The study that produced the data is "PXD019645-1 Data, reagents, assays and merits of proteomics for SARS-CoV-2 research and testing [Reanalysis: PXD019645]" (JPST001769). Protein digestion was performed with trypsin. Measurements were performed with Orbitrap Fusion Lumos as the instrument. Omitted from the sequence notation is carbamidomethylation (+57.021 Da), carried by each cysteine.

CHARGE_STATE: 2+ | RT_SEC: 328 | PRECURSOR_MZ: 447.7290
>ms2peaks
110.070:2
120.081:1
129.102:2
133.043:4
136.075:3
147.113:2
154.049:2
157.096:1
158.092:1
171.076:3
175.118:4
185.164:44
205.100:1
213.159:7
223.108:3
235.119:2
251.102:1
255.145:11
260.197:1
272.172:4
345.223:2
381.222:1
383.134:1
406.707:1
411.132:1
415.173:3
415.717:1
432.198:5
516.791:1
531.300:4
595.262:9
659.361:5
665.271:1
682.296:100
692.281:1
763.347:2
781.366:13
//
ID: LVSYCPR
How sure: almost certain
Runners-up: -
Formula: C39H63N11O11S
Calculated mass: 893.4429 Da
Precursor mass error: +0.6 ppm
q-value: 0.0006
Identified fragments: {"y1": 175.12, "y2": 272.17, "y3": 432.20, "y4": 595.26, "y5": 682.30, "y6": 781.37, "b2": 213.16, "y1-17": 158.09, "y2-17": 255.15, "y3-17": 415.17, "y5-17": 665.27, "y6-18": 763.35, "a2": 185.16, "internal SY-28": 223.11, "internal SY": 251.10, "internal SYC": 411.13, "imm. C(cam)": 133.04, "imm. Y": 136.08}